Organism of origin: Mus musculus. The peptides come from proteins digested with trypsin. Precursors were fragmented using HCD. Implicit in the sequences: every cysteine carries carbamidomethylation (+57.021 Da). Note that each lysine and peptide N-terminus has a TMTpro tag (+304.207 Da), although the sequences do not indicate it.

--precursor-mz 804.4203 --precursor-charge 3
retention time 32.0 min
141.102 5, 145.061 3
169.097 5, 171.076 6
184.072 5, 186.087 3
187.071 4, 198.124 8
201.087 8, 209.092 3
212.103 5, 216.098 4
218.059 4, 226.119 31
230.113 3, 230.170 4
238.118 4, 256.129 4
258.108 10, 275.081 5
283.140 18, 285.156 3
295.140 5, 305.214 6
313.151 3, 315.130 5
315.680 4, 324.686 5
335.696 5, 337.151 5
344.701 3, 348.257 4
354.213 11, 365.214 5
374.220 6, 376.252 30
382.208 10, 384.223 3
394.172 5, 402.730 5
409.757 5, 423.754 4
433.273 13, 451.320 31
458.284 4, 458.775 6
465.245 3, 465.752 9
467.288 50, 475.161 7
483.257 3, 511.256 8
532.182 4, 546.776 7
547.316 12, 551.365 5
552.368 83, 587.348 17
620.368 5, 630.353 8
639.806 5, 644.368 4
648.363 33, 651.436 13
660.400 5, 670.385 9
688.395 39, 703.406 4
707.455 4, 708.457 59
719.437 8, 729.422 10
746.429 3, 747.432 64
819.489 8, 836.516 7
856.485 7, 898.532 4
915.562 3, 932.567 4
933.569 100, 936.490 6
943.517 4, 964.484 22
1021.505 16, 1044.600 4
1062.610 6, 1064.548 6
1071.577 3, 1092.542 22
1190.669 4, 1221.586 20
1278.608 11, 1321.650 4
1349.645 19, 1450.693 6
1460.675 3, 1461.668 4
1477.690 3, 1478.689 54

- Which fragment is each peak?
  y1 451.320 | y2 552.368 | y3 651.436 | y4 708.457 | y5 836.516 | y6 933.569 | y6(2+) 467.288 | y7 1062.610 | y9 1190.669 | b1 433.273 | b2 547.316 | b3 648.363 | b4 747.432 | b6 964.484 | b7 1021.505 | b8 1092.542 | b9 1221.586 | b10 1278.608 | b11 1349.645 | b12 1478.689 | y5-NH3 819.489 | y5-H2O(2+) 409.757 | y6-H2O 915.562 | y6-H2O(2+) 458.284 | y6-NH3(2+) 458.775 | y7-H2O 1044.600 | b3-H2O 630.353 | b4-H2O 729.422 | b12-H2O 1460.675 | b12-NH3 1461.668 | a3 620.368 | a4 719.437 | a6 936.490 | a8 1064.548 | a11 1321.650 | a12 1450.693 | internal QG 186.087 | internal EG 187.071 | internal PQ-CO 198.124 | internal AE 201.087 | internal NT 216.098 | internal GC 218.059 | internal PQ 226.119 | internal GAE 258.108 | internal GCG 275.081 | internal PQG 283.140 | internal QGV 285.156 | internal GAEG 315.130 | internal PQGV 382.208 | internal PQGVT 483.257 | intact tag 305.214

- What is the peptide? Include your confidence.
  QNTVGCGAEGAEPQGVTK
Confidence: 0.99
Not ruled out: none

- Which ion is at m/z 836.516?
  m/z 836.516 is y5: the last 5 residues (QGVTK), charge 1+.

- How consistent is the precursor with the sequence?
  Calculation gives m/z 804.4209, hence an error of -0.7 ppm.

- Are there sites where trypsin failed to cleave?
  No missed cleavages.

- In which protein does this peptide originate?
  Fructosamine-3-kinase (Fn3k, Q9ER35), residues 125 to 142.